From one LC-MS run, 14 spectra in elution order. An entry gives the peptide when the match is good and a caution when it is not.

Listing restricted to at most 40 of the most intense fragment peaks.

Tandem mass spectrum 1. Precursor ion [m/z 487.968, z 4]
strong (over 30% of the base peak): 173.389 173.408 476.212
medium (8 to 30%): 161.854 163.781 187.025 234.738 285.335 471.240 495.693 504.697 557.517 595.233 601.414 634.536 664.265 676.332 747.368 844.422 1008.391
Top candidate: no reliable match

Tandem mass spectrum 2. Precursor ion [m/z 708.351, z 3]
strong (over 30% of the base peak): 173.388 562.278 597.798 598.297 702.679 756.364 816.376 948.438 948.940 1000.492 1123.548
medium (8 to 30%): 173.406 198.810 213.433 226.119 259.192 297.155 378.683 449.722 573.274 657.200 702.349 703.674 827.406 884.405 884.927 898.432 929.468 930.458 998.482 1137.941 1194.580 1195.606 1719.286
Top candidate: KVESEENIAPQAAHEEVSR
Reliability: good
Close rivals: n/a
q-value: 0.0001
From protein: RNA-binding protein KhpB (khpB, A0A0D8FT43)
Taxon: Ferrimicrobium acidiphilum
Residues whose order the peaks leave open: K1-V2, E3-N7, P10-Q11, H14-R19
Assignments: PQ internal 226.119; APQ internal 297.155; y6 2+ 378.683; y8 2+ 449.722; y10 2+ 562.278; y11 2+ 597.798; y11 2+ 13C 598.297; parent-H2O 3+ 702.349; parent-NH3 3+ 702.679; y6 756.364; b7 816.376; y7 827.406; y8 898.432; b8 929.468; y17 2+ 948.438; y17 2+ 13C 948.940; b9 1000.492; y10 1123.548; y11 1194.580

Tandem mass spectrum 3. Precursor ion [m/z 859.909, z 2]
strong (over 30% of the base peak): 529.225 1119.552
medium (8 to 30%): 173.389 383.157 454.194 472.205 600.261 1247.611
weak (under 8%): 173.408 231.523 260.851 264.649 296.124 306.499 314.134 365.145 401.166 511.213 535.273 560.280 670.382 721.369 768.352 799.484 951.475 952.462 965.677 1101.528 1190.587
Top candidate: [Gln->pyro-Glu]-QTTSAGAPATESVTASEK
Reliability: good
Close rivals: n/a
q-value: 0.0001
From protein: RNA-binding protein KhpB (khpB, A0A0D8FT43)
Taxon: Ferrimicrobium acidiphilum
Residues whose order the peaks leave open: Q1-T3, P8-A9, T10-E11, S12-V13, T14-K18
Assignments: b3-H2O 296.124; b3 314.134; b4-H2O 383.157; b4 401.166; b5-H2O 454.194; b5 472.205; b6-H2O 511.213; b6 529.225; y5 535.273; y11 2+ 560.280; b7 600.261; y7 721.369; b9 768.352; y11 1119.552; y12 1190.587; y13 1247.611

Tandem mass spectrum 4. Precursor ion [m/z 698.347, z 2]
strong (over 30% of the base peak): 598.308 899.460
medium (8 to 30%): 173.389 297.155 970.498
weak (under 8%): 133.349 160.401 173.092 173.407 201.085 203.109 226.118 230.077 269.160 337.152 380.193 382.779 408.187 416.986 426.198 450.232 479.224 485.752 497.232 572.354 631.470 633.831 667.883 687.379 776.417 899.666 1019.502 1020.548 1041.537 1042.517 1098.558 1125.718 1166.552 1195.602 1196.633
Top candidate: EAPGAAPDDAAAIAR
Reliability: firm
Close rivals: n/a
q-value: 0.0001
From protein: Carboxymethylenebutenolidase (clcD2, A0A0D8FRK6)
Taxon: Ferrimicrobium acidiphilum
Residues whose order the peaks leave open: P7-D8, A10-R15
Assignments: a2 173.092; b2 201.085; APG internal 226.118; APGA internal 297.155; b4-H2O 337.152; b5-H2O 408.187; b5 426.198; y9 2+ 450.232; b6-H2O 479.224; y10 2+ 485.752; b6 497.232; y6 572.354; y13 2+ 598.308; y14 2+ 633.831; y7 687.379; y9 899.460; y10 970.498; y11 1041.537; y12 1098.558; y13 1195.602

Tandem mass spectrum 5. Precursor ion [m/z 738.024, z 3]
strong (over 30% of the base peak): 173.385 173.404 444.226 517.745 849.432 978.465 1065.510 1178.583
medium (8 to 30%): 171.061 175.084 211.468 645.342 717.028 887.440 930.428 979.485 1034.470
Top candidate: M[Oxidation]RDLLNQM[Oxidation]LSESTGQTVEK
Reliability: good
Close rivals: n/a
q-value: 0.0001
From protein: ATP-dependent Clp protease proteolytic subunit (clpP, A0A0D8FXX7)
Taxon: Ferrimicrobium acidiphilum
Residues whose order the peaks leave open: M1-L5, N6-Q7, S12-K19
Assignments: b7 2+ 444.226; b8 2+ 517.745; b5 645.342; y8 849.432; b7 887.440; y9 978.465; b8 1034.470; y10 1065.510; y11 1178.583

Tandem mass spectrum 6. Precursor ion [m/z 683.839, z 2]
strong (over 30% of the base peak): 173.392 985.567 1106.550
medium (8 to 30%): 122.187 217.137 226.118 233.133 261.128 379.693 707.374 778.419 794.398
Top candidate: M[Oxidation]IEQAAAMIASSK
Reliability: good
Close rivals: n/a
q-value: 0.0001
From protein: Acetolactate synthase (ilvB1, A0A0D8FW45)
Taxon: Ferrimicrobium acidiphilum
Residues whose order the peaks leave open: M1-I2, E3-A5, A7-K13
Assignments: a2 233.133; b2 261.128; y7 707.374; y8 778.419; y11 1106.550

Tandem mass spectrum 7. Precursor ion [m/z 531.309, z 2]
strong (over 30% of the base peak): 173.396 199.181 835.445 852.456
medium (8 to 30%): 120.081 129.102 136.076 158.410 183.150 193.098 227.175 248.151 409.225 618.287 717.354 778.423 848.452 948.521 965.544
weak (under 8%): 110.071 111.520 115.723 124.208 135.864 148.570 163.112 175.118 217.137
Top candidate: no reliable match

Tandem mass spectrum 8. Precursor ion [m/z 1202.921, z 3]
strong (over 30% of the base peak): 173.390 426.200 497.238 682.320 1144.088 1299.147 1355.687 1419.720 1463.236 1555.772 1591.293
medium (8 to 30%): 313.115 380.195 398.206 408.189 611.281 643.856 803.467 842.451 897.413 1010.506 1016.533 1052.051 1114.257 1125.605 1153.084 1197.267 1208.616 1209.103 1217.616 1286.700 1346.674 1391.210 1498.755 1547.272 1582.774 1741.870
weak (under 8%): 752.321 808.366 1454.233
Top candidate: no reliable match

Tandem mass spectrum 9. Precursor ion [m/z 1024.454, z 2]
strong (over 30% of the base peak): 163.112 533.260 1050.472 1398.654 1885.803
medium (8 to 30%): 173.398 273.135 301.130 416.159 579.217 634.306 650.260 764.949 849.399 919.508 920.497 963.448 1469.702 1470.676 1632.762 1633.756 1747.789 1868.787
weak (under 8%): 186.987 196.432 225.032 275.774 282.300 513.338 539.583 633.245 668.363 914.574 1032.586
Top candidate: unidentified

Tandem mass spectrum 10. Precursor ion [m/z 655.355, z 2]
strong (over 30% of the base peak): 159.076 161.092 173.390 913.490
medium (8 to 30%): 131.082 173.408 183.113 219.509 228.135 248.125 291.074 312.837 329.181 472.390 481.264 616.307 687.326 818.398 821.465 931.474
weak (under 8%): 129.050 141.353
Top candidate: no confident match

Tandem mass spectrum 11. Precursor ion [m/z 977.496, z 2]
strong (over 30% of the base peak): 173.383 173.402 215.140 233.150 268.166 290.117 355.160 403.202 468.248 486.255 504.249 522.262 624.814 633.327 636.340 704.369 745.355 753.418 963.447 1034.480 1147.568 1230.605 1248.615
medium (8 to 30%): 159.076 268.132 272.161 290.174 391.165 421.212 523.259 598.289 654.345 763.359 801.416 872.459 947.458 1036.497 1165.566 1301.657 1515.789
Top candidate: unassigned

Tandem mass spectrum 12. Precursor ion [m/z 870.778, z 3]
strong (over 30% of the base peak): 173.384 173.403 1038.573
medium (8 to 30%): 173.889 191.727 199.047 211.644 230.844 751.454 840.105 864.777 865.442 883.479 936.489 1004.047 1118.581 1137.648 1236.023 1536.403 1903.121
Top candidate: QM[Oxidation]VNDQLDELASLVDTAGALVVHR
Reliability: good
Close rivals: n/a
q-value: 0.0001
From protein: GTPase HflX (hflX, A0A0D8FWB6)
Taxon: Ferrimicrobium acidiphilum
Residues whose order the peaks leave open: Q1-V3, N4-D5, Q6-L7, D8-L13, D15-A17, G18-R24
Assignments: y7 751.454; parent-H2O 3+ 864.777; y17 2+ 883.479; y19 2+ 1004.047; y10 1038.573; y21 2+ 1118.581; y11 1137.648

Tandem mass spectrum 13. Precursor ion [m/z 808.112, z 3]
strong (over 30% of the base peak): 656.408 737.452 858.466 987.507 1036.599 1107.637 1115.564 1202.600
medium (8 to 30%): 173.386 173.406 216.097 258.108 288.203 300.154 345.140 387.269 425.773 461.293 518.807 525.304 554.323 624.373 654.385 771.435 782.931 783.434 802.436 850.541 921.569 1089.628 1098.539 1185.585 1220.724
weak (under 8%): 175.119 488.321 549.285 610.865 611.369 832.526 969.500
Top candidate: TPVGGIVLLADALSQESDPATVLR
Reliability: good
Close rivals: PTVGGIVLLADALSQESDPATVLR [speculative]
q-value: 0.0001
From protein: Sensor-like histidine kinase SenX3 (senX3, A0A0D8FR34)
Taxon: Ferrimicrobium acidiphilum
Residues whose order the peaks leave open: T1-I6, P19-A20
Assignments under the best match: y1 175.119; SQ internal 216.097; QE internal 258.108; y2 288.203; LAD internal 300.154; SQE internal 345.140; y3 387.269; y4 488.321; b6 525.304; y10-H2O 2+ 549.285; b7 624.373; y6 656.408; b8 737.452; y7 771.435; parent-NH3 3+ 802.436; b9-H2O 832.526; b9 850.541; y8 858.466; b10 921.569; y9-H2O 969.500; y9 987.507; b11 1036.599; b12-H2O 1089.628; y10-NH3 1098.539; b12 1107.637; y10 1115.564; y11-NH3 1185.585; y11 1202.600; b13 1220.724

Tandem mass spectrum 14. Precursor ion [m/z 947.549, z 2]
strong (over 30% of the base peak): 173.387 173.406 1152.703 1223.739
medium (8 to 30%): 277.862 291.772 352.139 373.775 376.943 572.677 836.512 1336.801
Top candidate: SLEDLIAPEVVLLVLDR
Reliability: tentative
Close rivals: n/a
Assignments: y10 1152.703; y11 1223.739; y12 1336.801

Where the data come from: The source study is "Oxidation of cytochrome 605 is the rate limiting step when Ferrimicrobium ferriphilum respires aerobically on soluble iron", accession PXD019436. Taxon: Ferrimicrobium acidiphilum DSM 19497. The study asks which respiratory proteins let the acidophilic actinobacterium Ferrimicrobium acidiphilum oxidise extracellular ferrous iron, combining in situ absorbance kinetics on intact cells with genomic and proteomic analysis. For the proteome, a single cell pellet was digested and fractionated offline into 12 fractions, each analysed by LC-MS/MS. Experimental condition: run type: fraction series; strain: DSM 19497; material: cells; fraction: basic reverse phase fraction 02. Enzyme used for proteolysis: trypsin. Spectra were acquired by HCD fragmentation; the instrument was Orbitrap Fusion.